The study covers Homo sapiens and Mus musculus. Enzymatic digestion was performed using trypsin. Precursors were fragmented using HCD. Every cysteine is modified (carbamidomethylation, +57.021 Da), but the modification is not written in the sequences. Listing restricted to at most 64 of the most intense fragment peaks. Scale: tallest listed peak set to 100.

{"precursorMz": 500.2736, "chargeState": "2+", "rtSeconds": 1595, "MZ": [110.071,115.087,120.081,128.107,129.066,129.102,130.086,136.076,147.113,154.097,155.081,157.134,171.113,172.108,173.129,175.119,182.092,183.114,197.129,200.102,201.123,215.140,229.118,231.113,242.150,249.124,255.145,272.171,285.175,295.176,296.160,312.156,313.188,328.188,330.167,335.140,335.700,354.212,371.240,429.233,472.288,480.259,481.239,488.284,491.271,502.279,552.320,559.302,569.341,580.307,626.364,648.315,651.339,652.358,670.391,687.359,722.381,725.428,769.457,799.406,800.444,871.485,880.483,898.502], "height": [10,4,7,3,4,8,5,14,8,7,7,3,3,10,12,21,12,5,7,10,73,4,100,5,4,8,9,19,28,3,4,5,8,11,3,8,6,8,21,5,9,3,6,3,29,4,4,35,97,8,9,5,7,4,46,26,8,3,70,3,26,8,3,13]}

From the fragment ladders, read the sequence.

Precursor: m/z 500.2736; charge: 2+; neutral mass: 998.533 Da.

y ladder, read from the C-terminal end, beginning with water plus a proton (19.018):
y1 175.119: +156.101 = R
y3 371.240: +196.121 = a gap (could be P + V, in either order)
y4 502.279: +131.039 = M
y5 559.302: +57.023 = G
y6 687.359: +128.057 = Q
y7 800.444: +113.085 = L/I
y8 871.485: +71.041 = A
The last y ion falls 128.05 short of MH+, which corresponds to Q

With a proton (1.007) as the starting point, the b ladder from the N-terminus reads:
b2 200.102: +199.095 = a gap (could be A + Q, in either order)
b3 313.188: +113.086 = L/I

From these steps alone: QALQGM[gap 196.121]R. L is written for L/I.

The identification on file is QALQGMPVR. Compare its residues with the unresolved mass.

196.121 Da is PV, whose residues add up to 196.121.
The whole peptide comes to 998.533 Da, against 998.533 measured.

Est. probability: 95%
Matched peaks:
175.119 → y1
371.240 → y3
502.279 → y4
559.302 → y5
687.359 → y6
800.444 → y7
871.485 → y8
200.102 → b2
313.188 → b3
354.212 → y3-NH3
182.092 → b2-H2O
295.176 → b3-H2O
296.160 → b3-NH3
480.259 → b5-H2O
481.239 → b5-NH3
172.108 → a2
491.271 → precursor-H2O 2+
Probable second peptide in the scan: VEVTPTVPR [z=2] - b2 229.118, y2 272.171, b3 328.188, b4 429.233, y4 472.288, y5 569.341, y6 670.391, y7 769.457, y8 898.502